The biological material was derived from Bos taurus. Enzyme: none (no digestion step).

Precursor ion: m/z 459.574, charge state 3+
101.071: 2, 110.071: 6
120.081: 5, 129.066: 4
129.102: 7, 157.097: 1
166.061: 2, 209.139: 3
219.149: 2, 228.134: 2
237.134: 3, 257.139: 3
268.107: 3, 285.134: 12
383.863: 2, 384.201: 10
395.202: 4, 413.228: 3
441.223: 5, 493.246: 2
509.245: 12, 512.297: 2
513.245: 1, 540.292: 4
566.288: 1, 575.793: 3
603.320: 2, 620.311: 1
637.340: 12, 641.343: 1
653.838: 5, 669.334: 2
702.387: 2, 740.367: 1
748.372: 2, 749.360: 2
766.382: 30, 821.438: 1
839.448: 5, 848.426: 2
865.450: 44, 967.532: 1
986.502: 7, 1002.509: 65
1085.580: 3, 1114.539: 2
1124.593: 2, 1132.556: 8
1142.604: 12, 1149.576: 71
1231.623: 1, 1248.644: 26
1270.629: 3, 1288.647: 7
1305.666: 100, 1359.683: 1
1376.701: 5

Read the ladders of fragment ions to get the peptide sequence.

Neutral mass 1375.700 Da (precursor m/z 459.574, 3+).

y series | from C-terminus | start H2O + H+ (19.018):
y 395.202: +376.184 = residues left unassigned
y 509.245: +114.043 = N
y 637.340: +128.095 = K
y 766.382: +129.042 = E
y 865.450: +99.068 = V
y 1002.509: +137.059 = H
y 1149.576: +147.067 = F
y 1248.644: +99.068 = V
y 1305.666: +57.022 = G
Going from the last y ion to the whole peptide (MH+): 71.04 = A

The b series goes from the N-terminus, and its starting value is a proton (1.007):
b 129.066: +128.059 = a gap (could be Q, or A + G, in either order)
b 228.134: +99.068 = V
b 740.367: +512.233 = residues left unassigned

Partial sequence: AGVFHVEKN[gap 376.184].

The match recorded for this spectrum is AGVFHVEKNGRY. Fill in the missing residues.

GRY accounts for the 376.184 gap (calc. 376.186).
Its calculated mass is 1375.700 Da, and the precursor gives 1375.700.

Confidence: 99%
Ion assignments:
a2 101.071
immonium H 110.071
immonium F 120.081
b2 129.066
internal GV-CO 129.102
internal GV 157.097
internal HV-CO 209.139
b3 228.134
internal HV 237.134
internal FH-CO 257.139
internal FH 285.134
y9+++ 383.863
internal VFH 384.201
y3 395.202
internal GVFH 441.223
y8-NH3++ 493.246
y4 509.245
internal FHVE 513.245
y9-H2O++ 566.288
y5-NH3 620.311
y5 637.340
b7 740.367
y6-H2O 748.372
y6-NH3 749.360
y6 766.382
y7-NH3 848.426
y7 865.450
y8 1002.509
y9-NH3 1132.556
y9 1149.576
y10-NH3 1231.623
y10 1248.644
y11-NH3 1288.647
y11 1305.666
prec 1376.701